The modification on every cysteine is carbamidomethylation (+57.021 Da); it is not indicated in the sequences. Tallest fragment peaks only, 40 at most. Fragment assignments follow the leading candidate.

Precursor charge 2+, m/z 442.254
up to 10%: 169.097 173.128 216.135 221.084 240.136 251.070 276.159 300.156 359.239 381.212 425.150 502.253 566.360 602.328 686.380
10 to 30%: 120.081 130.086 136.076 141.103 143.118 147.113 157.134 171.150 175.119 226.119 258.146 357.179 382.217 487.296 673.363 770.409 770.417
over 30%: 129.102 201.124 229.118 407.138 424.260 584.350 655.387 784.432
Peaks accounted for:
y1 +R: 175.12
y3 +AL: 359.24
y4 +Q: 487.30
y5 +P: 584.35
y6 +A: 655.39
y7 +E: 784.43
b2 +VE: 229.12
b3 +A: 300.16
a2: 201.12
internal AP-CO: 141.10
internal AP: 169.10
internal PQ: 226.12
Top candidate: VEAPQALR
Estimated probability: 0.99
Mods: none; Calculated mass: 882.4923 Da; Matched intensity: 47%; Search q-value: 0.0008; Protein match: Adenosine kinase (ADK, P55263); Position in protein: 15-22; Order not fixed by the main ion series: A6-L7

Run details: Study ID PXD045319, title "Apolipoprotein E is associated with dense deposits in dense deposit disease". The material is from Homo sapiens. Experimental condition: material: laser-microdissected glomeruli (FFPE kidney biopsy). The digestion used trypsin.